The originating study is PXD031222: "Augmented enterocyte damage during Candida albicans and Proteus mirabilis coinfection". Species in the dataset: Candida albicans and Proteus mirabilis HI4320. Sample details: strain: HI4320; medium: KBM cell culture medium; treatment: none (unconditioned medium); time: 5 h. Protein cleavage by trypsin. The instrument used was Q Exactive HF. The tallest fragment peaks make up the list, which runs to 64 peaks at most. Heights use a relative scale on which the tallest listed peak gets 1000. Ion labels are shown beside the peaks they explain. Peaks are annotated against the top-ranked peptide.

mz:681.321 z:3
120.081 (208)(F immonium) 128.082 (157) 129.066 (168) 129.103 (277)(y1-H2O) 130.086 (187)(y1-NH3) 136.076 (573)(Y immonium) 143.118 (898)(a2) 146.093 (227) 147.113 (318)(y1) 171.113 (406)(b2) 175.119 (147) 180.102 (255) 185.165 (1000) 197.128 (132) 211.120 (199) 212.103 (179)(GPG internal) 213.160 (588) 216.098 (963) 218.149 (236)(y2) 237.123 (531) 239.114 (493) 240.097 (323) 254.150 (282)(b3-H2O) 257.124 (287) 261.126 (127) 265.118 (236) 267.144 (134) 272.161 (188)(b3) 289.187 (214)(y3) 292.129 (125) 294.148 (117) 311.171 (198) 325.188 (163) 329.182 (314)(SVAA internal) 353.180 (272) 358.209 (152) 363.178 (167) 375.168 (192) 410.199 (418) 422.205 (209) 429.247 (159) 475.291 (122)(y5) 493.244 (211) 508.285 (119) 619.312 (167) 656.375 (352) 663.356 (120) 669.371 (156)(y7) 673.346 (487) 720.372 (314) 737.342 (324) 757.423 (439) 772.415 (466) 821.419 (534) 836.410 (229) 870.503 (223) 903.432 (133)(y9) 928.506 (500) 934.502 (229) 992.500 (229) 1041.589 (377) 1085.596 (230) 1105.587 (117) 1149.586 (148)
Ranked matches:
1) GITYTNFGPGMSM(ox)GHSVAAK (prob. 0.85)
Chemical formula: C88H136N24O28S2; Calculated monoisotopic mass: 2040.9397 Da; Explained intensity: 25%; Bond coverage: 8 of 19; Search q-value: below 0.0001; From protein: Meso-diaminopimelate D-dehydrogenase (PMI0150, B4EU88); Residues: 140-159; Species: Proteus mirabilis; Measured neutral mass: 2040.941 Da; Stretches of unproven order: G1-I2, Y4-M11, S12-M13, G14-H15, S16-V17
Probable second peptide in the scan: QQIGVVGM(ox)AVMGR, charge 2, m/z 681.35; its peaks: 175.12 is y1, 257.12 is b2, 363.18 is y3, 737.34 is y7, 836.41 is y8, 992.50 is y10, 1105.59 is y11